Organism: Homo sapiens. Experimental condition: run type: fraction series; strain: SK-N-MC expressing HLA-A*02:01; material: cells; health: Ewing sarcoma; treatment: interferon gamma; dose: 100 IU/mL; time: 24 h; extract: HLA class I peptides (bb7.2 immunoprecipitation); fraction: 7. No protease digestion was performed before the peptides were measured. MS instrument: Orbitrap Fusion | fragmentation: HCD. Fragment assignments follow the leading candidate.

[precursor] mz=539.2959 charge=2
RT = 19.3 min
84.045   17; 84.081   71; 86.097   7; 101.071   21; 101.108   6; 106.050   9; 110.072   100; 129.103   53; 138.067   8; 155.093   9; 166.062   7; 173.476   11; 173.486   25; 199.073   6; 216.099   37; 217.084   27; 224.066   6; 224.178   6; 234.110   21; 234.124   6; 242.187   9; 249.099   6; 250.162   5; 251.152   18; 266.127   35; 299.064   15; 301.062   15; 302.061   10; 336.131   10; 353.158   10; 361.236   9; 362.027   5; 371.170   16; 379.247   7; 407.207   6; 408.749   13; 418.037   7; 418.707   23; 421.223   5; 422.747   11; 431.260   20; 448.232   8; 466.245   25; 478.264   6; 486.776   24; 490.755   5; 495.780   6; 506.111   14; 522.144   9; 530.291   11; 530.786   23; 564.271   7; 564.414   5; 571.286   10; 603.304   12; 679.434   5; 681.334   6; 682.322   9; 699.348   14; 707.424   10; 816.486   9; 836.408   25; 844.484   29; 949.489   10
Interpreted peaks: {"y1 +S": 106.050, "y2 +Q": 234.110, "y3 +H": 371.170, "y5 +SL": 571.286, "y6 +Q": 699.348, "y7 +H": 836.408, "y7^2": 418.707, "y8 +L": 949.489, "b2 +KL": 242.187, "b3 +H": 379.247, "b6 +QSL": 707.424, "b7 +H": 844.484, "b7^2": 422.747, "b8^2 +Q": 486.776, "y2-18": 216.099, "y2-17": 217.084, "y3-18": 353.158, "y4-18": 466.245, "y6-18": 681.334, "y6-17": 682.322, "b2-18": 224.178, "b3-18": 361.236, "b8-17^2": 478.264, "a1": 101.108, "a6": 679.434, "a7": 816.486, "p-18^2": 530.291, "p-17^2": 530.786, "int LH": 251.152, "int HQ": 266.127, "imm. Q-17": 84.045, "imm. K-17": 84.081, "imm. L/I": 86.097, "imm. Q": 101.071, "imm. H": 110.072}
Rank 1: KLHQSLHQS, 0.99
PTMs: none | Molecular formula: C46H76N16O14 | Error: +4.2 ppm | Protein's organism: Homo sapiens